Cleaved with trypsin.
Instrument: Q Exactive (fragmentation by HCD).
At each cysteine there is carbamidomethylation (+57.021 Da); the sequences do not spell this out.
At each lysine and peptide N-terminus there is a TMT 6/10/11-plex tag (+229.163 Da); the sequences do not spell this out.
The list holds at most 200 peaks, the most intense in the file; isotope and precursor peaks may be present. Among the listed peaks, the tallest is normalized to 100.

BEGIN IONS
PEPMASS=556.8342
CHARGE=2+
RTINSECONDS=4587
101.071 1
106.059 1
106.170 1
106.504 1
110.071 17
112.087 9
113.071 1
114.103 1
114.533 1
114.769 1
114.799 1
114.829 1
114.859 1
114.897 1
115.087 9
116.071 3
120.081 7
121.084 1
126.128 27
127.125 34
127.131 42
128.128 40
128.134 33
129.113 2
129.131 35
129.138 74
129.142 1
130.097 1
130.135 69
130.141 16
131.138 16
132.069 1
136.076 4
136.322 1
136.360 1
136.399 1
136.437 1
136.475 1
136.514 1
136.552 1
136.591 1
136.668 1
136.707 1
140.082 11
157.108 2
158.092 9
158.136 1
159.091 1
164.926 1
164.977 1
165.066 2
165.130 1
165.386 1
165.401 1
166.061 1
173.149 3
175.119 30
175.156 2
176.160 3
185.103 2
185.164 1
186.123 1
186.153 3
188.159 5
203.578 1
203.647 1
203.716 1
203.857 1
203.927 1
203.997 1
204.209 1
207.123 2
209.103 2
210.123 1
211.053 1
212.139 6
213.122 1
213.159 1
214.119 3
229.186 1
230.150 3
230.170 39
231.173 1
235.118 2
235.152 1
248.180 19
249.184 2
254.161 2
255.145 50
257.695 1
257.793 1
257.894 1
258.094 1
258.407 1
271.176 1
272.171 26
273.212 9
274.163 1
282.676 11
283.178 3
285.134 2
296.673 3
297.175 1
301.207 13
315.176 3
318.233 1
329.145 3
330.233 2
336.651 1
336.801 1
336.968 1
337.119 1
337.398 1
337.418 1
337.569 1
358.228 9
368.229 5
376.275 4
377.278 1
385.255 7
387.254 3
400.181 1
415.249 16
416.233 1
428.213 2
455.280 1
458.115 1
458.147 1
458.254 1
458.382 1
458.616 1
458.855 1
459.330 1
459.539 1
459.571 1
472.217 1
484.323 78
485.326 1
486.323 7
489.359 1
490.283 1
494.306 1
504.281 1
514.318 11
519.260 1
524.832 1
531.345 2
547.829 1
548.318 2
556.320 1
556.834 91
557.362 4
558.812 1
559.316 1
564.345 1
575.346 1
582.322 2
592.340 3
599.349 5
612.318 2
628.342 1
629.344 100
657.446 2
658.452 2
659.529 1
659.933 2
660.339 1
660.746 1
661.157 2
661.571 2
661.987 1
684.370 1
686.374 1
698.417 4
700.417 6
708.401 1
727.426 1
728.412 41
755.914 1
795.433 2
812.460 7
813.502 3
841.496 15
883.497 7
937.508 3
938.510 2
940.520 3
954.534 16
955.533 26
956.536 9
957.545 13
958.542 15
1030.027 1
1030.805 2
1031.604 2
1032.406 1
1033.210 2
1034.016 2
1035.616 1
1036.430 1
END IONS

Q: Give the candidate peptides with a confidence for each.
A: ANVDVLPR (0.99)

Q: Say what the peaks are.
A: Imm-R-NH3 = 112.087, tag reporter = 126.128, tag reporter = 127.125, tag reporter = 127.131, tag reporter = 128.128, tag reporter = 128.134, Imm-R = 129.113, tag reporter = 129.131, tag reporter = 129.138, tag reporter = 129.142, tag reporter = 130.135, tag reporter = 130.141, tag reporter = 131.138, y1-H2O = 157.108, y1-NH3 = 158.092, y1 = 175.119, internal VL-CO = 185.164, internal NV-CO = 186.123, internal VL = 213.159, internal NV = 214.119, tag ion = 230.170, tag ion isotope = 231.173, y2-H2O = 254.161, y2-NH3 = 255.145, y2 = 272.171, a1 = 273.212, b1 = 301.207, internal NVD = 329.145, y3-NH3 = 368.229, y3 = 385.255, a2 = 387.254, b2 = 415.249, internal NVDV = 428.213, y4 = 484.323, y4 isotope = 485.326, a3 = 486.323, b3 = 514.318, parent-H2O++ = 547.829, parent-NH3++ = 548.318, parent++ = 556.834, y5-NH3 = 582.322, y5 = 599.349, b4-NH3 = 612.318, b4 = 629.344, y6 = 698.417, a5 = 700.417, b5 = 728.412, y7-NH3 = 795.433, y7 = 812.460, a6 = 813.502, b6 = 841.496

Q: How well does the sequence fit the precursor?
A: Calc. m/z 556.8349, error -1.3 ppm.